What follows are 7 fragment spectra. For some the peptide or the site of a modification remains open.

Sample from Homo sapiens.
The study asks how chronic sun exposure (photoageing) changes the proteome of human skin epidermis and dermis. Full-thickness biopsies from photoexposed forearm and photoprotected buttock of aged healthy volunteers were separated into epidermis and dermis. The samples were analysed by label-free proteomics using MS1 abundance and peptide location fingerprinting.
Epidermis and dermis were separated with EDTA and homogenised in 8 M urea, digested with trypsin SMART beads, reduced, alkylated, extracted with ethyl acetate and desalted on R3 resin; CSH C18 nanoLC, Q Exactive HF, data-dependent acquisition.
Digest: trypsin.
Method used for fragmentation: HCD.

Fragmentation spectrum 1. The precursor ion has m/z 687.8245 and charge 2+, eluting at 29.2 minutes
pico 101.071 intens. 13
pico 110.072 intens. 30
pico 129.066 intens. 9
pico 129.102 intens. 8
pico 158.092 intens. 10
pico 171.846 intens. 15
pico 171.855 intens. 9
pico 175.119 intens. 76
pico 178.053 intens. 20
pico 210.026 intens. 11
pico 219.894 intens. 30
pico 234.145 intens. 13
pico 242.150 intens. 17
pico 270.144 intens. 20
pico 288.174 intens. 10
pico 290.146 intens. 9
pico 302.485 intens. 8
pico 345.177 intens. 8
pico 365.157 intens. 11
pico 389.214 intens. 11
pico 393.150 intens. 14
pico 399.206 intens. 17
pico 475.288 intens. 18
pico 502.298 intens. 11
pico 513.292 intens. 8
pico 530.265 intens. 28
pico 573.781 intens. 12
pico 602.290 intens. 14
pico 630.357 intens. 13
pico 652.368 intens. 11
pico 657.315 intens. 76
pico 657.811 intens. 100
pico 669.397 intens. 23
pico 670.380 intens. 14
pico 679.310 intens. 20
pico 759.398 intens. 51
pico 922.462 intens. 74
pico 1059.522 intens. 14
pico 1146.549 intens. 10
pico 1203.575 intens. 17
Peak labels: 175.119 y1; 922.462 y7; 759.398 y6; 110.072 immonium H; 530.265 y8²⁺; 679.310 prec-NH3²⁺; 1203.575 y10; 242.150 internal-QL; 1059.522 y8; 602.290 y10²⁺; 101.071 immonium Q; 630.357 y5; 573.781 y9²⁺; 502.298 y4; 389.214 y3; 1146.549 y9; 158.092 y1-NH3; 290.146 y2
Candidate: [+43.0058]-QGSHYEQLVDR - 85% / other - 15%
PTMs: carbamylation on the N-terminus; Elemental formula: C57H87N19O21; Calculated monoisotopic mass: 1373.6324 Da; Precursor error: +1.5 ppm; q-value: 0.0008; Source protein: Filaggrin (FLG, P20930); Precursor neutral mass: 1373.634 Da

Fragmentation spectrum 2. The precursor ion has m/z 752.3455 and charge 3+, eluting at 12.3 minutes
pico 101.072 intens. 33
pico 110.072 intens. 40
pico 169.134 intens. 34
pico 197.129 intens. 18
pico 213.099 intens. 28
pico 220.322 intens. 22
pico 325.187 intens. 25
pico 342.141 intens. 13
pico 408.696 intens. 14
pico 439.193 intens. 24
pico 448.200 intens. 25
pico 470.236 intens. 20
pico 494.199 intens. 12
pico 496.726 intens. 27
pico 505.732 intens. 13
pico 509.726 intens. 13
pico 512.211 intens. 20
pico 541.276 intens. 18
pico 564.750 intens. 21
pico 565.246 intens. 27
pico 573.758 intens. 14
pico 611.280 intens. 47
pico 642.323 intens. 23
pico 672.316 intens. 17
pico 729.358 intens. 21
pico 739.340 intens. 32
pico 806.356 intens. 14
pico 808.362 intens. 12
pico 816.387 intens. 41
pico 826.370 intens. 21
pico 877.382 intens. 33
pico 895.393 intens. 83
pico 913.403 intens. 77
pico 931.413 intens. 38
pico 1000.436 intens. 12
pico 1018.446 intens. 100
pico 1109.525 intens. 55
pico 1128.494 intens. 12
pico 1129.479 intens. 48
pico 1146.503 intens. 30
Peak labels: 1018.446 y10; 895.393 b9-H2O; 913.403 b9; 1109.525 b11; 1129.479 y11-NH3; 611.280 b6; 816.387 y8; 110.072 immonium H; 931.413 y9; 169.134 internal-PV-CO; 101.072 immonium Q; 739.340 b7; 1146.503 y11; 213.099 y2; 496.726 b10-H2O²⁺; 565.246 y11-NH3²⁺; 325.187 internal-PVQ; 448.200 b9-H2O²⁺; 642.323 y6; 729.358 y7; 564.750 y11-H2O²⁺; 826.370 b8; 470.236 y4; 512.211 b5; 541.276 y5; 197.129 internal-PV; 408.696 y8²⁺; 573.758 y11²⁺; 505.732 b10²⁺; 509.726 y10²⁺; 342.141 y3; 1128.494 y11-H2O; 1000.436 y10-H2O; 808.362 b8-H2O; 494.199 b5-H2O
Candidate: DTASHVQSSPVQSDSSTAKEHG - 99%
PTMs: none; Elemental formula: C90H143N29O39; Calculated monoisotopic mass: 2254.0098 Da; Precursor error: +2.2 ppm; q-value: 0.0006; Source protein: Filaggrin (FLG, P20930); Precursor neutral mass: 2254.015 Da; Termini: one end was not made by the enzyme

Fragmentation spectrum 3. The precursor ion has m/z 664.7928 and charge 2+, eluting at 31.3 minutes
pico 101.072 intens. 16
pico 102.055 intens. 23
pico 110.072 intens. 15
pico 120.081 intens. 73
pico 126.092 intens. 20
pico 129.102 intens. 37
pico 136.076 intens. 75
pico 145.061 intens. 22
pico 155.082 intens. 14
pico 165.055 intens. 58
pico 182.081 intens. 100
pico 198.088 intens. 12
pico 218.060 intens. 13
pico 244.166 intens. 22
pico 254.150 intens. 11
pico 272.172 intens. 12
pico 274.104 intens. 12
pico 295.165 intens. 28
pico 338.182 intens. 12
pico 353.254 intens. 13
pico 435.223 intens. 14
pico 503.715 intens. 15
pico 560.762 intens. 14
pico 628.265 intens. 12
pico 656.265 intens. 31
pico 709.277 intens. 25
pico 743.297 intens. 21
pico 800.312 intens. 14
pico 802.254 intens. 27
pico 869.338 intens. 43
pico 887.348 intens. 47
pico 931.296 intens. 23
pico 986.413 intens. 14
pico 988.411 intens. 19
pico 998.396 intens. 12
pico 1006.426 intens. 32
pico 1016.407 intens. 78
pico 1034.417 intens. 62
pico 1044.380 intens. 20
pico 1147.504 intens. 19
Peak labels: 182.081 y1; 1016.407 b11-H2O; 136.076 immonium Y; 120.081 immonium F; 1034.417 b11; 887.348 b10; 869.338 b10-H2O; 1006.426 a11; 656.265 b7; 295.165 y2; 102.055 immonium E; 145.061 b2; 743.297 b8; 1147.504 b12; 110.072 immonium H; 800.312 b9; 274.104 b3; 628.265 a7
Candidate: SGETSGHSGSFLY - 99%
PTMs: none; Elemental formula: C57H81N15O22; Calculated monoisotopic mass: 1327.5681 Da; Precursor error: +2.2 ppm; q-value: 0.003; Source protein: Filaggrin (FLG, P20930); Precursor neutral mass: 1327.571 Da; Termini: one end was not made by the enzyme

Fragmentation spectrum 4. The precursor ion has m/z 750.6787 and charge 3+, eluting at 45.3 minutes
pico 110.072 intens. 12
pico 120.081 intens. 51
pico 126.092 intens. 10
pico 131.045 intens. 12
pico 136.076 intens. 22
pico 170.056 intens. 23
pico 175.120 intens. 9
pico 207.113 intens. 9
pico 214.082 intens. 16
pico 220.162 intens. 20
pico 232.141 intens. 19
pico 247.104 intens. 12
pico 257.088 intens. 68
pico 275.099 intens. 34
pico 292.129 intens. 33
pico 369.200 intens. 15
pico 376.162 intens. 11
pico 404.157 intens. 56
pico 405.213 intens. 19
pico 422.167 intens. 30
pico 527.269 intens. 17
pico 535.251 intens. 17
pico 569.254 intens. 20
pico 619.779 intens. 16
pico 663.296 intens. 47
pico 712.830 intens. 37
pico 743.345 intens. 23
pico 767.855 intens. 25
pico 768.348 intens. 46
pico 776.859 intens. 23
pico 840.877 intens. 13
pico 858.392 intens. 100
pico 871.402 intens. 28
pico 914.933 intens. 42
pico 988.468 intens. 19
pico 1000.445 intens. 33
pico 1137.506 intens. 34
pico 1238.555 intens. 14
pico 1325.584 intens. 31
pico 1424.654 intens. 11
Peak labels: 858.392 y15²⁺; 257.088 b3-H2O; 404.157 b4-H2O; 120.081 immonium F; 663.296 y12²⁺; 768.348 y14-NH3²⁺; 914.933 y16²⁺; 712.830 y13²⁺; 1137.506 y10; 275.099 b3; 292.129 internal-YQ; 1000.445 y9; 1325.584 y12; 422.167 b4; 871.402 y8; 767.855 y14-H2O²⁺; 743.345 y7; 776.859 y14²⁺; 170.056 b2-H2O; 136.076 immonium Y; 569.254 y10²⁺; 988.468 y17²⁺; 232.141 y2; 405.213 internal-IYQ; 527.269 y5; 535.251 b5; 619.779 y11²⁺; 369.200 y3; 1238.555 y11; 247.104 a3; 131.045 b1; 110.072 immonium H; 1424.654 y13; 175.120 y1
Candidate: [+43.0058]-SGSFIYQVSTHEQSESAHGR - 45% / [+43.0058]-SGSFLYQVSTHEQSESAHGR - 45%
Mass alone cannot separate the I and L versions.
Precursor neutral mass: 2249.014 Da

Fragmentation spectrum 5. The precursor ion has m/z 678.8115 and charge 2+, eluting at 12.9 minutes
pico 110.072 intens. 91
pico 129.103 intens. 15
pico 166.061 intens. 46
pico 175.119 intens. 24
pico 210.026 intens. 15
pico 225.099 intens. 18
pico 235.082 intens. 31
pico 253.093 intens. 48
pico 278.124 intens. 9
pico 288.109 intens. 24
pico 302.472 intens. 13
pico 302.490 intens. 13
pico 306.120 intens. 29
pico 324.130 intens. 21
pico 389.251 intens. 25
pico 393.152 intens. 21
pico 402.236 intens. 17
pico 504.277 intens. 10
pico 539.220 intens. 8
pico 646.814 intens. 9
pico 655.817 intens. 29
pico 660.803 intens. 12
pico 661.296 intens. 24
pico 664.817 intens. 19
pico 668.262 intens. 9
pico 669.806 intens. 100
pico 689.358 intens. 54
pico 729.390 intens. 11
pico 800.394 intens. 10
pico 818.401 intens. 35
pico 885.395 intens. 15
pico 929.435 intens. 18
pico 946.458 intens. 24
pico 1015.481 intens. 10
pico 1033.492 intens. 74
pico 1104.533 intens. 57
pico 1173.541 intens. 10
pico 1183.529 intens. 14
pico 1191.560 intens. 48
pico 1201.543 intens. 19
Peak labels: 669.806 prec-H2O²⁺; 110.072 immonium H; 1033.492 y9; 1104.533 y10; 689.358 y6; 253.093 b2; 1191.560 y11; 166.061 b1; 818.401 y7; 235.082 b2-H2O; 306.120 b3-H2O; 389.251 y3; 946.458 y8; 175.119 y1; 324.130 b3; 393.152 b4-H2O; 929.435 y8-NH3; 225.099 a2; 1173.541 y11-H2O; 504.277 y4; 1015.481 y9-H2O; 800.394 y7-H2O; 668.262 b6; 539.220 b5
Candidate: [+27.9949]-HSASQEGQDTIR - 90%
PTMs: formylation on the N-terminus; Elemental formula: C53H85N19O23; Calculated monoisotopic mass: 1355.6066 Da; Precursor error: +1.4 ppm; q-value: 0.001; Source protein: Filaggrin (FLG, P20930); Precursor neutral mass: 1355.608 Da

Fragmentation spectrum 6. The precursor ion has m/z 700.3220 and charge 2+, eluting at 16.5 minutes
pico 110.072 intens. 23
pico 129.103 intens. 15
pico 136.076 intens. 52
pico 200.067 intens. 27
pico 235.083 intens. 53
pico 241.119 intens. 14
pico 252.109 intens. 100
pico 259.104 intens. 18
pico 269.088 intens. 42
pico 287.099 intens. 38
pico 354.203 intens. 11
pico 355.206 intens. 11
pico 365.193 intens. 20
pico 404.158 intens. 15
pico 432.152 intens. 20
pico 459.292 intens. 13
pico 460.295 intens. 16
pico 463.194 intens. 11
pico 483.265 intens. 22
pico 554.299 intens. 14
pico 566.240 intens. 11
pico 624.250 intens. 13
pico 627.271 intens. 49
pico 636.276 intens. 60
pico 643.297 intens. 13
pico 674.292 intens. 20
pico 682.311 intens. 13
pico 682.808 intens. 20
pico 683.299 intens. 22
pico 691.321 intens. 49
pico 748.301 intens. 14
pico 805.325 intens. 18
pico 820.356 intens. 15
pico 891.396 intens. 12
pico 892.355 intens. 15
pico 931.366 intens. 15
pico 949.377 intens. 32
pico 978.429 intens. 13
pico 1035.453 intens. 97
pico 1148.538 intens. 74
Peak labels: 252.109 b2; 1035.453 y9; 1148.538 y10; 235.083 b2-NH3; 691.321 prec-H2O²⁺; 110.072 immonium H; 365.193 b3; 820.356 y6; 643.297 y11²⁺; 978.429 y8; 891.396 y7
Candidate: NHLGSAWEQSRD - 95%
PTMs: none; Elemental formula: C58H86N20O21; Calculated monoisotopic mass: 1398.6276 Da; Precursor error: +1.3 ppm; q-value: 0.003; Source protein: Filaggrin (FLG, P20930); Precursor neutral mass: 1398.629 Da; Termini: one end was not made by the enzyme

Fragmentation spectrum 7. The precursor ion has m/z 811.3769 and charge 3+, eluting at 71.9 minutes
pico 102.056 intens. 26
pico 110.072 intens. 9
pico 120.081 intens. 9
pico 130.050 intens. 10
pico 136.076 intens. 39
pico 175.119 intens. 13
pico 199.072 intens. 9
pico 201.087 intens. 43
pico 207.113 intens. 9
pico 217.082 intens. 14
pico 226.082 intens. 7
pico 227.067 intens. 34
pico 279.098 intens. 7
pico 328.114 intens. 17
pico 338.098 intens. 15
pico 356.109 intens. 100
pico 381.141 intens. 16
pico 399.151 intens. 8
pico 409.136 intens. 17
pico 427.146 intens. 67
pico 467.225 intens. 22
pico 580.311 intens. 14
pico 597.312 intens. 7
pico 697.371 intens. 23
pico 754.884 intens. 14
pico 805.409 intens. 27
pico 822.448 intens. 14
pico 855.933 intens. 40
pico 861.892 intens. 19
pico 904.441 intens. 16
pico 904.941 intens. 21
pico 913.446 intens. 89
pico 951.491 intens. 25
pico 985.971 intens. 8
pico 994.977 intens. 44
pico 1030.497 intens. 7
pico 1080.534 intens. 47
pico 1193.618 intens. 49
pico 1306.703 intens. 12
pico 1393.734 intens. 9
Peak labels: 356.109 b3-NH3; 913.446 y15²⁺; 427.146 b4-NH3; 1193.618 y9; 1080.534 y8; 994.977 y16²⁺; 201.087 internal-EA; 855.933 y14²⁺; 136.076 immonium Y; 227.067 b2-NH3; 805.409 y13²⁺; 102.056 immonium E; 951.491 y7; 697.371 y11²⁺; 467.225 y3; 904.941 y15-NH3²⁺; 904.441 y15-H2O²⁺; 754.884 y12²⁺; 217.082 internal-DT; 580.311 y4; 822.448 y6; 175.119 y1; 1306.703 y10; 1393.734 y11; 199.072 internal-DT-H2O; 985.971 y16-H2O²⁺; 226.082 b2-H2O; 1030.497 y17²⁺; 597.312 y9²⁺; 279.098 internal-YD
Candidate: QDEAYDTTDSLLEENKIYER - 99%
PTMs: none; Elemental formula: C103H158N26O42; Calculated monoisotopic mass: 2431.1027 Da; Precursor error: +2.5 ppm; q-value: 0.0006; Source protein: Filaggrin (FLG, P20930); Precursor neutral mass: 2431.109 Da; Termini: one end was not made by the enzyme